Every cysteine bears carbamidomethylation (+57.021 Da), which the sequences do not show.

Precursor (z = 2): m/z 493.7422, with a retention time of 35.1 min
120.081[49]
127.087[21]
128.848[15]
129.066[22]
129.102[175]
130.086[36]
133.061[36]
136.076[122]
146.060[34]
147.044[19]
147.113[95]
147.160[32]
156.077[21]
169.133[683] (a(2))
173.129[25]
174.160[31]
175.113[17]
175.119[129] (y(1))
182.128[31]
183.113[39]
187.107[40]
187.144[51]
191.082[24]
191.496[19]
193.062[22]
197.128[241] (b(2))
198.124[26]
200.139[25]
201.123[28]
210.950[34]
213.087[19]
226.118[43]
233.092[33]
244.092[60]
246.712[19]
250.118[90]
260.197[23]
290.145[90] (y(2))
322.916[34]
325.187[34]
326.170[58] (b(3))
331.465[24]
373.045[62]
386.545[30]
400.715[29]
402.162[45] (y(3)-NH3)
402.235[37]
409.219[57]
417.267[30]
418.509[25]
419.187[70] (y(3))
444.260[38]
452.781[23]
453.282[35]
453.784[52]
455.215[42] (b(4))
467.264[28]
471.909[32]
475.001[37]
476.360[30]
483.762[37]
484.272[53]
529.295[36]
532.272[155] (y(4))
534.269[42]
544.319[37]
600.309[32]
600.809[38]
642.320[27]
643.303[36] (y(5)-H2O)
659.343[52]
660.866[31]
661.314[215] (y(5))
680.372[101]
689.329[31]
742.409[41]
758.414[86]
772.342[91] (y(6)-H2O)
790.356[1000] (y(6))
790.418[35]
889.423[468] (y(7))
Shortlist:
* PVEELEDR | very strong, 99%
Molecular formula: C41H67N11O17 | Precursor mass error: -1.8 ppm | Share of listed intensity explained: 55% | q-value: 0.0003 | Protein's organism: Candida albicans | Precursor neutral mass: 985.470 Da | Order taken from the database: none

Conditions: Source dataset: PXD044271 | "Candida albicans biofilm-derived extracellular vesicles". Origin (species): Candida albicans. Biofilm EVs (20 µg protein) lysed in SDS with sonication, TCA precipitated, SP3 bead cleanup, DTT/IAA, Trypsin/Lys-C digestion; nanoLC (PepMap C18) coupled to Q Exactive, data-dependent MS/MS, Mascot search against Swiss-Prot Fungi. Sample details: strain: SC5314; material: biofilm-derived extracellular vesicles; medium: RPMI 1640 with HEPES; time: 48 h biofilm growth. Protease used: trypsin. For these measurements the instrument was Q Exactive HF.